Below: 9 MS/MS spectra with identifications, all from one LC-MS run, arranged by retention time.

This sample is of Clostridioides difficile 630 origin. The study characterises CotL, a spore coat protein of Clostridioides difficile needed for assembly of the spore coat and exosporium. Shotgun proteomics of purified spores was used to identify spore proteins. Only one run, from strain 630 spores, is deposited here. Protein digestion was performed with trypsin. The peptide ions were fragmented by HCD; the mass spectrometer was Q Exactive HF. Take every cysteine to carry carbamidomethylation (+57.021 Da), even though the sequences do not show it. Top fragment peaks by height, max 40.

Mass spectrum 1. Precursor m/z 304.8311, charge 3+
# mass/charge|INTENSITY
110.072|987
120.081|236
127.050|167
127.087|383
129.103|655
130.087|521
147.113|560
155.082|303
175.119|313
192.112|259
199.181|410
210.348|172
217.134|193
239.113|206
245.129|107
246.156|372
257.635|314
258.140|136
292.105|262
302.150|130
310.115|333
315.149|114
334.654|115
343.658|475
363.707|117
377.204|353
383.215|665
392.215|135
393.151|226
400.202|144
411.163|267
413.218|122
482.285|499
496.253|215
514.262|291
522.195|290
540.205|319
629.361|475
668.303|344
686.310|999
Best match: IIGDHTEK
Confidence: secure, 99%
PTMs: none
Elemental formula: C39H65N11O14
Precursor error: +0.2 ppm
Labelled peaks: 147.113 y1, 377.204 y3, 514.262 y4, 257.635 y4(2+), 315.149 y5(2+), 686.310 y6, 343.658 y6(2+), 400.202 y7(2+), 129.103 y1-H2O, 130.087 y1-NH3, 496.253 y4-H2O, 668.303 y6-H2O, 334.654 y6-H2O(2+), 199.181 a2, 239.113 internal HT, 310.115 internal GDH, 411.163 internal GDHT, 110.072 immonium H

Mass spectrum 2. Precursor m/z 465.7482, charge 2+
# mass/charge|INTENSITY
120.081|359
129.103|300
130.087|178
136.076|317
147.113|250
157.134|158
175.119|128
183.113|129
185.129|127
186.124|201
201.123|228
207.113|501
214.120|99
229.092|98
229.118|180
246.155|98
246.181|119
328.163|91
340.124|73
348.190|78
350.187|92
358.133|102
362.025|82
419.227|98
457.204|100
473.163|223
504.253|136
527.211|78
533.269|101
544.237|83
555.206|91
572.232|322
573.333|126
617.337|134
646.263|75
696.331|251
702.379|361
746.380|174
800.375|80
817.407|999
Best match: IDENNVVK
Confidence: secure, 99%
PTMs: none
Elemental formula: C39H67N11O15
Precursor error: +0.0 ppm
Labelled peaks: 147.113 y1, 246.181 y2, 573.333 y5, 702.379 y6, 817.407 y7, 229.118 b2, 129.103 y1-H2O, 130.087 y1-NH3, 800.375 y7-NH3, 201.123 a2, 328.163 internal NNV, 340.124 internal ENN-H2O, 358.133 internal ENN, 457.204 internal ENNV, 473.163 internal DENN

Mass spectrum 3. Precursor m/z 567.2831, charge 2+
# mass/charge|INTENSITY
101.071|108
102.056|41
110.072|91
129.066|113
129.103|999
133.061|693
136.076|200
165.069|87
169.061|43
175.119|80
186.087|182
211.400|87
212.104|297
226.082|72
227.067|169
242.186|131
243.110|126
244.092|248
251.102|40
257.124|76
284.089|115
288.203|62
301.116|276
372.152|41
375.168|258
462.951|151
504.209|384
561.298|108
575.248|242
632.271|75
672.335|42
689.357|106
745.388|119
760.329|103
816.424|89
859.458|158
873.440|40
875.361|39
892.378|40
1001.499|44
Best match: KLPNYEAGQN
Confidence: secure, 99%
PTMs: none
Elemental formula: C49H76N14O17
Precursor error: +0.3 ppm
Labelled peaks: 133.061 y1, 892.378 y8, 242.186 b2, 745.388 b6, 816.424 b7, 873.440 b8, 1001.499 b9, 243.110 y2-H2O, 244.092 y2-NH3, 301.116 y3-NH3, 372.152 y4-NH3, 257.124 internal AGQ, 375.168 internal PNY, 504.209 internal PNYE, 575.248 internal PNYEA, 101.071 immonium Q, 102.056 immonium E, 136.076 immonium Y

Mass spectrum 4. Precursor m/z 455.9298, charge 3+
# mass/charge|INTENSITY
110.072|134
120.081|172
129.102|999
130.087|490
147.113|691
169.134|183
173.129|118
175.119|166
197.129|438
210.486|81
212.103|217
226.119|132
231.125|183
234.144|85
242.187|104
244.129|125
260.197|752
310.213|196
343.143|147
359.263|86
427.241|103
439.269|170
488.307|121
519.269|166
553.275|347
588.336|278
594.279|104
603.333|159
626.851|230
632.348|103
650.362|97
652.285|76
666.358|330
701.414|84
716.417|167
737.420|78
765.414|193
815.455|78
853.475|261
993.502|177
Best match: LGVDKHIDVEIK
Confidence: secure, 99%
PTMs: none
Elemental formula: C61H104N16O19
Precursor error: +0.9 ppm
Labelled peaks: 147.113 y1, 260.197 y2, 488.307 y4, 603.333 y5, 716.417 y6, 853.475 y7, 427.241 y7(2+), 626.851 y11(2+), 650.362 b6, 129.102 y1-H2O, 130.087 y1-NH3, 632.348 b6-H2O, 242.187 a3, 110.072 immonium H

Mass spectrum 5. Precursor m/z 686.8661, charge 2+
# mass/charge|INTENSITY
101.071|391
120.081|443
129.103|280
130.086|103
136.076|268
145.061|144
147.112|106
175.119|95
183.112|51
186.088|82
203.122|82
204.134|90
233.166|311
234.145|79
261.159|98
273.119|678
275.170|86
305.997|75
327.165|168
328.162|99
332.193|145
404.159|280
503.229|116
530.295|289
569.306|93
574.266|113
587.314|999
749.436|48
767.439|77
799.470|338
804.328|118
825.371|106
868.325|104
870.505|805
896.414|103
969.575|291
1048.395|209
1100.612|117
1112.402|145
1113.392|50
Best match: SGQMVAIVGPTGAGK
Confidence: secure, 99%
PTMs: none
Elemental formula: C58H101N17O19S
Precursor error: -0.3 ppm
Labelled peaks: 147.112 y1, 204.134 y2, 275.170 y3, 332.193 y4, 530.295 y6, 587.314 y7, 799.470 y9, 870.505 y10, 969.575 y11, 1100.612 y12, 145.061 b2, 273.119 b3, 404.159 b4, 503.229 b5, 574.266 b6, 129.103 y1-H2O, 130.086 y1-NH3, 569.306 y7-H2O, 186.088 internal GQ, 327.165 internal PTGA, 101.071 immonium Q

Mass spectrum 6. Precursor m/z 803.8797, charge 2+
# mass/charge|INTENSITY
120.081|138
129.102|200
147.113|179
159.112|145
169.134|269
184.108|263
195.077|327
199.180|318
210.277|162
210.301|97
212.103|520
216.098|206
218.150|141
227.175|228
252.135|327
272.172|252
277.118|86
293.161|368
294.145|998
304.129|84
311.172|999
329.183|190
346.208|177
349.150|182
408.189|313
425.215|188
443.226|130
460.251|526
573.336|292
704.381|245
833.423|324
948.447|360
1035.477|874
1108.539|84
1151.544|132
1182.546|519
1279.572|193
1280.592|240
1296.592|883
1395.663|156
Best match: NPVNFSDEMLNQAK
Confidence: secure, 99%
PTMs: none
Elemental formula: C68H107N19O24S
Precursor error: -0.5 ppm
Labelled peaks: 147.113 y1, 218.150 y2, 346.208 y3, 460.251 y4, 573.336 y5, 704.381 y6, 833.423 y7, 948.447 y8, 1035.477 y9, 1182.546 y10, 1296.592 y11, 1395.663 y12, 212.103 b2, 311.172 b3, 425.215 b4, 129.102 y1-H2O, 329.183 y3-NH3, 443.226 y4-NH3, 1279.572 y11-NH3, 195.077 b2-NH3, 293.161 b3-H2O, 294.145 b3-NH3, 408.189 b4-NH3, 184.108 a2, 349.150 internal NFS, 120.081 immonium F

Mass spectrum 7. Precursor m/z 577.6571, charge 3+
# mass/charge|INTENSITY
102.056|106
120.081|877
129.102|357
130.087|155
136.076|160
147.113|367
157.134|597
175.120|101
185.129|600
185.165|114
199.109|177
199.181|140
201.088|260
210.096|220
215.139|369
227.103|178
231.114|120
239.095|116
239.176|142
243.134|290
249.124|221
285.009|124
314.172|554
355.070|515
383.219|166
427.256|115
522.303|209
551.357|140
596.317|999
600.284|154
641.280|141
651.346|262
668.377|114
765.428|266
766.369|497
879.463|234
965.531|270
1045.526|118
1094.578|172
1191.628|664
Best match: LAEIIPEEDAVKYLK
Confidence: secure, 99%
PTMs: none
Elemental formula: C80H131N17O25
Precursor error: -0.4 ppm
Labelled peaks: 147.113 y1, 551.357 y4, 965.531 y8, 1094.578 y9, 1191.628 y10, 596.317 y10(2+), 185.129 b2, 314.172 b3, 427.256 b4, 129.102 y1-H2O, 130.087 y1-NH3, 157.134 a2, 199.109 internal PE-CO, 201.088 internal AE, 215.139 internal EI-CO, 227.103 internal PE, 243.134 internal EI, 641.280 internal PEEDAV, 102.056 immonium E, 136.076 immonium Y

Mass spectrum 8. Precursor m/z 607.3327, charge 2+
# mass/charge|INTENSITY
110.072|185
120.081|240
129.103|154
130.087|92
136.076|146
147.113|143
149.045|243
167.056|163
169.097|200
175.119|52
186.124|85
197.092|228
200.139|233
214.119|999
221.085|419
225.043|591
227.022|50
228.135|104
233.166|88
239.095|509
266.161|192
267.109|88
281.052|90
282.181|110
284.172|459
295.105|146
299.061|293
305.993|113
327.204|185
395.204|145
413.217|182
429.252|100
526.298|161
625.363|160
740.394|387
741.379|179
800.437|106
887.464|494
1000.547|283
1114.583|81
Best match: VNLFDVIEHK
Confidence: secure, 99%
PTMs: none
Elemental formula: C56H88N14O16
Precursor error: +0.5 ppm
Labelled peaks: 147.113 y1, 284.172 y2, 413.217 y3, 526.298 y4, 625.363 y5, 740.394 y6, 887.464 y7, 1000.547 y8, 1114.583 y9, 214.119 b2, 327.204 b3, 129.103 y1-H2O, 130.087 y1-NH3, 266.161 y2-H2O, 395.204 y3-H2O, 197.092 b2-NH3, 186.124 a2, 200.139 internal NL-CO, 228.135 internal NL, 267.109 internal EH, 110.072 immonium H, 120.081 immonium F

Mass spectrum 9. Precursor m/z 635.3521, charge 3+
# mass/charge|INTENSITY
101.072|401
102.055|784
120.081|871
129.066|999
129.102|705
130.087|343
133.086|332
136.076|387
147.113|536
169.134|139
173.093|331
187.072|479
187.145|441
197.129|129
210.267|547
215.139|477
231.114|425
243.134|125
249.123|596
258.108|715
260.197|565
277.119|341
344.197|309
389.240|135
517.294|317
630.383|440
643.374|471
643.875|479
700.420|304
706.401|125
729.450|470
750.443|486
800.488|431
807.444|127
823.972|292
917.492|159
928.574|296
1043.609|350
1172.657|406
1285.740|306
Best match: AGEFTILEDKAVLQEIK
Confidence: secure, 99%
PTMs: none
Elemental formula: C86H142N20O28
Precursor error: +2.2 ppm
Labelled peaks: 147.113 y1, 260.197 y2, 389.240 y3, 517.294 y4, 630.383 y5, 729.450 y6, 800.488 y7, 1043.609 y9, 1172.657 y10, 1285.740 y11, 643.374 y11(2+), 750.443 y13(2+), 823.972 y14(2+), 129.066 b2, 258.108 b3, 129.102 y1-H2O, 130.087 y1-NH3, 101.072 a2, 187.072 internal GE, 187.145 internal TI-CO, 197.129 internal TI-H2O, 215.139 internal TI, 231.114 internal FT-H2O, 243.134 internal LE, 249.123 internal FT, 277.119 internal EF, 102.055 immonium E, 120.081 immonium F, 643.875 y11(2+) M+1